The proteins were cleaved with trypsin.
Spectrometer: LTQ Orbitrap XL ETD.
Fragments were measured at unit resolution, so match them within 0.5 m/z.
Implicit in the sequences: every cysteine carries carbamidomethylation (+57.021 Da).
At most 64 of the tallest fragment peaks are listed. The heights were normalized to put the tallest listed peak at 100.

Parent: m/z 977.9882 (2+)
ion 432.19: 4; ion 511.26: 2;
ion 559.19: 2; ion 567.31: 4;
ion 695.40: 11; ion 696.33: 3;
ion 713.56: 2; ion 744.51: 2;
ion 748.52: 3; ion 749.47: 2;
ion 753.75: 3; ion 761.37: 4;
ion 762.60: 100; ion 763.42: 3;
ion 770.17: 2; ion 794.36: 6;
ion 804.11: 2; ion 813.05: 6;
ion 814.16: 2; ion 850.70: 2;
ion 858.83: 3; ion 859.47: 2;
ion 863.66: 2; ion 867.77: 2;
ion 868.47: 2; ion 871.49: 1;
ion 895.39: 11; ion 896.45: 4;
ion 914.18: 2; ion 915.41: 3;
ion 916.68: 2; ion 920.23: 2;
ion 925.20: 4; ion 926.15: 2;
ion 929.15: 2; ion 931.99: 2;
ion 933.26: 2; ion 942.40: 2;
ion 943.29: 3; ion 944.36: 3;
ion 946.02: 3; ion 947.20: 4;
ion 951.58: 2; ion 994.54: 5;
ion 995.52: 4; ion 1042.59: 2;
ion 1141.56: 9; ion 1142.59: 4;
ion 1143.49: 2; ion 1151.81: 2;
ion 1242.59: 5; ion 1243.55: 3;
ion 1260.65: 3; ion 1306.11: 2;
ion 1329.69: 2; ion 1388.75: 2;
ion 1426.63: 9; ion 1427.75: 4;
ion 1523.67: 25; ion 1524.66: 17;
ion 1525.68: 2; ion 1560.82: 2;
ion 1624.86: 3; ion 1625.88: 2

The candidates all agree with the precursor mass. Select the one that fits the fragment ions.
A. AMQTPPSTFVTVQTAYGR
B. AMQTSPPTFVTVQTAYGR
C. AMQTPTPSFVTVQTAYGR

AMQTPPSTFVTVQTAYGR, choice A. b and y ions matched: 20 for A, 18 for B and 18 for C.

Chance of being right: 99%
What each peak is:
m/z 567.31: y5
m/z 695.40: y6
m/z 794.36: y7
m/z 895.39: y8
m/z 994.54: y9
m/z 1141.56: y10
m/z 1426.63: y13
m/z 1523.67: y14
m/z 762.60: y14(2+)
m/z 1624.86: y15
m/z 813.05: y15(2+)
m/z 942.40: y17(2+)
m/z 432.19: b4
m/z 1260.65: b12
m/z 896.45: y8 isotope
m/z 995.52: y9 isotope
m/z 1142.59: y10 isotope
m/z 1427.75: y13 isotope
m/z 1524.66: y14 isotope
m/z 1625.88: y15 isotope